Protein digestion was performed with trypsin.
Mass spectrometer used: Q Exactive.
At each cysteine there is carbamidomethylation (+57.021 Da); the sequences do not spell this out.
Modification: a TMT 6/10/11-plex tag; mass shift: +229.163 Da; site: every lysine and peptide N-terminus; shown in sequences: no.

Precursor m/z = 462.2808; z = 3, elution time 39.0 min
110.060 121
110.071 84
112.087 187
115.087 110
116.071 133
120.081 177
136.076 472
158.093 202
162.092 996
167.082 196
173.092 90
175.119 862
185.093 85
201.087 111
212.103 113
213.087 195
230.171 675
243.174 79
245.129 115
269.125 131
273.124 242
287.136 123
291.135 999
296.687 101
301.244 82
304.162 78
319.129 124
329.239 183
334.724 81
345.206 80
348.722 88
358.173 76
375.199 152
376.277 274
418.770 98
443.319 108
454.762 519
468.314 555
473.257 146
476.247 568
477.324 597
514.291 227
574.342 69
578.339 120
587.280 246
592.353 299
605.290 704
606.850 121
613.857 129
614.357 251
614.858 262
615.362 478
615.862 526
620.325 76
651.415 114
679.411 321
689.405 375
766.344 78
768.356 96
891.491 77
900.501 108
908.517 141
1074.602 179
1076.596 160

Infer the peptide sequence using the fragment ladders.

The 3+ precursor at m/z 462.2808 corresponds to a neutral mass of 1383.821 Da.

With water plus a proton (19.018) as the starting point, the y ladder from the C-terminus reads:
y1 376.277: +357.259 = K(+229.16)
y2 477.324: +101.047 = T
y3 592.353: +115.029 = D
y4 689.405: +97.052 = P
y6 900.501: +211.096 = tentatively N + P, order unknown
Delta mass, final y ion to intact peptide (MH+): 484.33 = tentatively R + V, after taking off the terminal +229.16, order unknown

Reading the b ions from the N-terminus, with a proton (1.007) as the start:
b1 329.239: +328.232 = V with the terminal +229.16
b(n) 908.517: +579.278 = unidentified residues
What is left from the last b ion to MH+ less water: 458.30 = tentatively K(+229.16) + T, order unknown

Between the cleavages of b 329.239 and y 900.501, by the precursor mass: 156.10 = R

Partial sequence: VR<gap 211.096>PDTK.

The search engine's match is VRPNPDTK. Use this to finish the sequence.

The gap of 211.096 is PN, calculated 211.096.
Its calculated mass is 1383.824 Da, and the precursor gives 1383.821.

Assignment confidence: very strong
Matched peaks:
112.087	immonium R-NH3
230.171	intact tag
243.174	b2++
301.244	a1
329.239	b1
345.206	y4++
348.722	b4++
376.277	y1
454.762	b6++
468.314	b2-NH3
477.324	y2
574.342	y3-H2O
592.353	y3
679.411	b4-NH3
689.405	y4
891.491	b6-NH3
900.501	y6
908.517	b6